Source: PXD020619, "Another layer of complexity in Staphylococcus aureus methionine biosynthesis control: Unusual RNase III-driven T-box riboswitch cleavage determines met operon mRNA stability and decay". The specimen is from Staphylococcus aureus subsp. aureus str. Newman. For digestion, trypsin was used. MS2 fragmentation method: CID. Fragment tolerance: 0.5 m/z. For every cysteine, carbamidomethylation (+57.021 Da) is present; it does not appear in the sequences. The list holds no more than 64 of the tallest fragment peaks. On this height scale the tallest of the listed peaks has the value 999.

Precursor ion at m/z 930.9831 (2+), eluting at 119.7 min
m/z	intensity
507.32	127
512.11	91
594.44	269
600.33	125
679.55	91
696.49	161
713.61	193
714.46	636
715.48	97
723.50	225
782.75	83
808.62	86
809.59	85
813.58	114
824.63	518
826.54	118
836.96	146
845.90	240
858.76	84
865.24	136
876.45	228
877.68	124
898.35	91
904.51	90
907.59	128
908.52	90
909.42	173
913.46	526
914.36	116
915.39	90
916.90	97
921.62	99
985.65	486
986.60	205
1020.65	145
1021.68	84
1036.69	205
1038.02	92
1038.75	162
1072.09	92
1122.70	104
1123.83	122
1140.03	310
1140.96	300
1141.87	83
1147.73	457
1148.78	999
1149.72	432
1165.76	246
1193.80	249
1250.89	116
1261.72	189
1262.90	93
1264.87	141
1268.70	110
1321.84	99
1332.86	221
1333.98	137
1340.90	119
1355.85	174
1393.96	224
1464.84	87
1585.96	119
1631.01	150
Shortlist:
1) SDNIVAIYGDVPELVEK (prob. 0.90)
PTMs: none
Molecular formula: C83H133N19O29
Intensity explained: 41%
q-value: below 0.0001
Source protein: DNA polymerase III subunit delta (holA, A0A0H3K8T3)
Residues the ladder does not order: S1-V5, G9-D10, P12-V15, E16-K17
Peak identities: 600.33 [b6], 696.49 [b7-NH3 or y6-H2O], 713.61 [b7], 714.46 [y6], 715.48 [y6 isotope], 813.58 [y7], 876.45 [b8], 985.65 [y9], 986.60 [y9 isotope], 1147.73 [b11], 1148.78 [y10], 1149.72 [y10 isotope], 1261.72 [y11], 1262.90 [y11 isotope], 1332.86 [y12], 1333.98 [y12 isotope], 1355.85 [b13-H2O], 1585.96 [b15]